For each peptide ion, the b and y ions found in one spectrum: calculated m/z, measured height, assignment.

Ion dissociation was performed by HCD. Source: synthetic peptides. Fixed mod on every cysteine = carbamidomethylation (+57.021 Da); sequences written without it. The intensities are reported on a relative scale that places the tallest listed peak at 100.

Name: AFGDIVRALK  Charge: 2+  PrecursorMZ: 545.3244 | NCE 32
(147.113 22) <y1>
(219.113 44) <b2>
(260.197 4) <y2>
(276.134 9) <b3>
(331.234 4) <y3>
(350.247 5) <y6²⁺>
(380.211 3) <b7²⁺>
(391.161 16) <b4>
(407.761 5) <y7²⁺>
(415.730 3) <b8²⁺>
(436.272 29) <y8²⁺>
(472.272 1) <b9²⁺>
(487.335 12) <y4>
(504.245 3) <b5>
(509.806 56) <y9²⁺>
(586.404 27) <y5>
(603.314 1) <b6>
(699.488 24) <y6>
(759.415 4) <b7>
(814.515 14) <y7>
(830.452 9) <b8>
(871.536 100) <y8>
(943.536 12) <b9>
(1018.604 4) <y9>

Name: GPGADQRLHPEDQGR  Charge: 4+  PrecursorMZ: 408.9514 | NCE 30
(155.081 8) <b2>
(175.119 1) <y1>
(212.103 2) <b3>
(232.140 2) <y2>
(351.164 60) <y6²⁺>
(360.199 9) <y3>
(398.167 3) <b5>
(412.546 51) <y10³⁺>
(419.694 2) <y7²⁺>
(450.888 2) <y11³⁺>
(466.738 3) <b9²⁺>
(467.888 1) <b13³⁺>
(474.568 4) <y12³⁺>
(475.226 12) <y4>
(476.236 3) <y8²⁺>
(493.575 100) <y13³⁺>
(525.926 7) <y14³⁺>
(554.286 2) <y9²⁺>
(604.269 10) <y5>
(618.316 1) <y10²⁺>
(675.829 4) <y11²⁺>
(682.327 1) <b7>
(701.321 14) <y6>
(701.329 14) <b13²⁺>
(739.858 1) <y13²⁺>

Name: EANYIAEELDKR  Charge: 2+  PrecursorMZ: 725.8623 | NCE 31
(175.119 9) <y1>
(201.087 6) <b2>
(303.214 44) <y2>
(315.130 30) <b3>
(395.209 1) <y6²⁺>
(418.241 4) <y3>
(430.727 3) <y7²⁺>
(478.193 20) <b4>
(487.269 4) <y8²⁺>
(531.325 7) <y4>
(568.801 5) <y9²⁺>
(591.277 4) <b5>
(625.822 10) <y10²⁺>
(660.367 13) <y5>
(661.341 5) <y11²⁺>
(662.314 1) <b6>
(789.410 23) <y6>
(791.357 1) <b7>
(860.447 100) <y7>
(920.400 1) <b8>
(973.531 43) <y8>
(1136.595 13) <y9>
(1148.511 1) <b10>
(1250.638 5) <y10>

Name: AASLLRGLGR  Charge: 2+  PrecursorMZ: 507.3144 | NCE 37
(143.081 81) <b2>
(175.119 77) <y1>
(230.114 76) <b3>
(232.140 20) <y2>
(279.677 6) <y5²⁺>
(306.695 1) <b6²⁺>
(336.219 12) <y6²⁺>
(343.198 19) <b4>
(345.224 9) <y3>
(392.761 14) <y7²⁺>
(402.246 100) <y4>
(436.277 26) <y8²⁺>
(456.282 4) <b5>
(471.796 21) <y9²⁺>
(558.347 4) <y5>
(612.383 24) <b6>
(669.404 7) <b7>
(671.431 3) <y6>
(782.488 11) <b8>
(784.515 2) <y7>
(839.510 34) <b9>
(871.547 3) <y8>

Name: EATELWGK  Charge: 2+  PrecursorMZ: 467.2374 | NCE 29
(147.113 16) <y1>
(201.087 12) <b2>
(204.134 97) <y2>
(302.135 3) <b3>
(367.198 12) <y6²⁺>
(390.214 100) <y3>
(402.716 1) <y7²⁺>
(503.298 92) <y4>
(632.340 44) <y5>
(733.388 52) <y6>
(804.425 7) <y7>

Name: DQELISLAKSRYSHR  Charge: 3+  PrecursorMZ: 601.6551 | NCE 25
(175.119 8) <y1>
(244.093 47) <b2>
(373.135 36) <b3>
(403.207 2) <y6²⁺>
(467.254 3) <y7²⁺>
(486.219 17) <b4>
(502.773 7) <y8²⁺>
(559.315 9) <y9²⁺>
(562.273 2) <y4>
(599.304 5) <b5>
(602.831 77) <y10²⁺>
(621.346 2) <b11²⁺>
(659.373 82) <y11²⁺>
(686.336 1) <b6>
(715.915 60) <y12²⁺>
(780.436 100) <y13²⁺>
(814.923 4) <b14²⁺>

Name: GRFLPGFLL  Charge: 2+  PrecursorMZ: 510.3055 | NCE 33
(132.102 15) <y1>
(214.130 2) <b2>
(245.186 16) <y2>
(286.171 1) <b5²⁺>
(314.682 3) <b6²⁺>
(361.198 2) <b3>
(388.216 11) <b7²⁺>
(444.758 1) <b8²⁺>
(474.282 11) <b4>
(546.329 3) <y5>
(628.357 31) <b6>
(775.425 100) <b7>
(888.509 19) <b8>

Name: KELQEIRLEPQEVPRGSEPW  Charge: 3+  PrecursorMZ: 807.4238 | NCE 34
(205.097 60) <y1>
(258.145 18) <b2>
(302.150 58) <y2>
(747.402 19) <b12²⁺>
(828.400 54) <y7>
(896.971 60) <y15²⁺>
(927.468 18) <y8>
(961.492 21) <y16²⁺>
(1025.521 52) <y17²⁺>
(1060.061 26) <b18²⁺>
(1082.063 100) <y18²⁺>
(1146.585 88) <y19²⁺>
(1281.622 18) <y11>

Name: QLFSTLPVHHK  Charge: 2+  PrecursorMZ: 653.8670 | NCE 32
(147.113 18) <y1>
(242.150 35) <b2>
(284.172 33) <y2>
(389.218 21) <b3>
(421.231 32) <y3>
(459.761 3) <y8²⁺>
(512.285 2) <b9²⁺>
(520.299 3) <y4>
(533.296 3) <y9²⁺>
(580.814 3) <b10²⁺>
(617.352 100) <y5>
(730.436 24) <y6>
(831.484 23) <y7>
(918.516 45) <y8>
(1065.584 67) <y9>

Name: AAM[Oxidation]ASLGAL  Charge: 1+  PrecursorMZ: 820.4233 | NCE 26
(260.160 5) <y3>
(290.117 45) <b3>
(361.154 47) <b4>
(373.245 7) <y4>
(448.186 59) <b5>
(460.277 14) <y5>
(531.314 10) <y6>
(561.270 45) <b6>
(618.292 61) <b7>
(678.349 9) <y7>
(689.329 100) <b8>

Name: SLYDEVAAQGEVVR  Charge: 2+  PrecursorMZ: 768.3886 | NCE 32
(175.119 16) <y1>
(201.123 32) <b2>
(274.187 7) <y2>
(364.187 5) <b3>
(373.256 10) <y3>
(479.214 11) <b4>
(502.298 4) <y4>
(529.285 1) <y10²⁺>
(559.320 32) <y5>
(608.256 8) <b5>
(668.331 1) <y12²⁺>
(687.378 26) <y6>
(707.325 3) <b6>
(758.416 54) <y7>
(778.362 1) <b7>
(829.453 100) <y8>
(849.399 1) <b8>
(928.521 34) <y9>
(1057.564 17) <y10>
(1172.591 26) <y11>
(1335.654 14) <y12>

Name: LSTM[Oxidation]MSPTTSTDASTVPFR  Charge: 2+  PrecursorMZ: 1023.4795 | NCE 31
(175.119 31) <y1>
(201.123 5) <b2>
(322.187 7) <y2>
(419.240 33) <y3>
(449.206 7) <b4>
(518.309 4) <y4>
(580.247 3) <b5>
(667.279 5) <b6>
(777.425 16) <y7>
(892.452 5) <y8>
(993.500 7) <y9>
(1080.532 16) <y10>
(1181.580 11) <y11>
(1282.627 7) <y12>
(1379.680 100) <y13>
(1466.712 42) <y14>
(1597.753 15) <y15>

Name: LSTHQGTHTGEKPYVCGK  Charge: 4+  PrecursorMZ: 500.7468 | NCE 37
(147.113 37) <y1>
(204.134 28) <y2>
(362.178 29) <y6²⁺>
(364.165 76) <y3>
(463.233 37) <y4>
(566.939 24) <y15³⁺>
(569.782 21) <y10²⁺>
(626.297 35) <y5>
(638.311 14) <y11²⁺>
(723.349 100) <y6>
(851.444 14) <y7>
(1138.556 14) <y10>

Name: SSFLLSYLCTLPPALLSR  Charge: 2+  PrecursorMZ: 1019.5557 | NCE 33
(175.119 7) <y1>
(262.151 5) <y2>
(322.140 22) <b3>
(435.224 9) <b4>
(656.409 6) <y6>
(753.462 100) <y7>
(866.546 10) <y8>
(967.594 26) <y9>
(1127.624 47) <y10>
(1240.708 31) <y11>
(1403.771 11) <y12>
(1490.804 29) <y13>